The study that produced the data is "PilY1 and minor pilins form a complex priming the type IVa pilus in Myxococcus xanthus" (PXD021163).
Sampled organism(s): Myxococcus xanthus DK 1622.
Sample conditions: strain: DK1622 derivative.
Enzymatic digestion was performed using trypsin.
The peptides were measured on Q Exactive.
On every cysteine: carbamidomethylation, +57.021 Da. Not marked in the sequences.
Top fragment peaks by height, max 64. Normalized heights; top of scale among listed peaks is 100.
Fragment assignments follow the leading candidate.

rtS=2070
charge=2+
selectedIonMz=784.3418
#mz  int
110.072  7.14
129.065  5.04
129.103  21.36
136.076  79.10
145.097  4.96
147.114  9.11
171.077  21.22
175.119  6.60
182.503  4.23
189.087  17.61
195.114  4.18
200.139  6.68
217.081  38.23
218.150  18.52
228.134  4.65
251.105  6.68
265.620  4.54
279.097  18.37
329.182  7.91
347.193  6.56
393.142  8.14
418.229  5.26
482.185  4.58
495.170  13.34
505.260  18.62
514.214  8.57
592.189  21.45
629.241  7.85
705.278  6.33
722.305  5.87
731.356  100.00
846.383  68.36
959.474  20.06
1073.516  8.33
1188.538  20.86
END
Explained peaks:
y1 +K: 147.114
y2 +A: 218.150
y3 +E: 347.193
y4 +A: 418.229
y5 +S: 505.260
y7 +PE: 731.356
y8 +D: 846.383
y9 +L: 959.474
y10 +N: 1073.516
y11 +D: 1188.538
b2 +TD: 217.081
b4 +YD: 495.170
b6 +NL: 722.305
y1-18: 129.103
y2-18: 200.139
y3-18: 329.182
b5-17: 592.189
b6-17: 705.278
a2: 189.087
NL internal: 228.134
DY-28 internal: 251.105
DY internal: 279.097
YDN internal: 393.142
PESAE internal: 514.214
imm Y: 136.076
Best match: TDYDNLDPESAEAK
Confidence: 0.99
Modified residues: none
Molecular formula: C65H98N16O29
Intensity explained: 88%
Measured neutral mass: 1566.669 Da